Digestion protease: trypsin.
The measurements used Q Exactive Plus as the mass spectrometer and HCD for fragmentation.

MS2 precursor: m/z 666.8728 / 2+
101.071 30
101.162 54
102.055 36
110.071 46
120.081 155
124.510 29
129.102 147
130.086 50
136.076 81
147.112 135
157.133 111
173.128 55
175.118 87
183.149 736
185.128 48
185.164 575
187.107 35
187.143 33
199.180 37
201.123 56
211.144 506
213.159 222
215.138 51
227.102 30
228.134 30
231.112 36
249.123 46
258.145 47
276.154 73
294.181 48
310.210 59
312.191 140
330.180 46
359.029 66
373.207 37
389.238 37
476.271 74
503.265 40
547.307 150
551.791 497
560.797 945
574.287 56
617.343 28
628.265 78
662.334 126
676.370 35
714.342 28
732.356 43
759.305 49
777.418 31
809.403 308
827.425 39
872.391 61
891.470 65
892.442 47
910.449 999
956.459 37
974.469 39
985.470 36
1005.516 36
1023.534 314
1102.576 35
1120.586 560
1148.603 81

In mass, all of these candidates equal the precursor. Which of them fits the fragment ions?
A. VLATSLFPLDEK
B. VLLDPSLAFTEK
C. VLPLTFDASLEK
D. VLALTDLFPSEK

The answer is C.

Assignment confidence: high
Ions assigned:
  147.112 y1
  276.154 y2
  389.238 y3
  476.271 y4
  547.307 y5
  662.334 y6
  809.403 y7
  910.449 y8
  1023.534 y9
  1120.586 y10
  560.797 y10²⁺
  617.343 y11²⁺
  213.159 b2
  310.210 b3
  129.102 y1-H2O
  130.086 y1-NH3
  258.145 y2-H2O
  892.442 y8-H2O
  1005.516 y9-H2O
  503.265 y9-H2O²⁺
  1102.576 y10-H2O
  551.791 y10-H2O²⁺
  185.164 a2
  173.128 internal-SL-CO
  183.149 internal-LP-CO
  187.143 internal-LT-CO
  201.123 internal-SL
  211.144 internal-LP
  215.138 internal-LT
  231.112 internal-TF-H2O
  249.123 internal-TF
  294.181 internal-PLT-H2O
  312.191 internal-PLT
  574.287 internal-PLTFD
  102.055 immonium E
  120.081 immonium F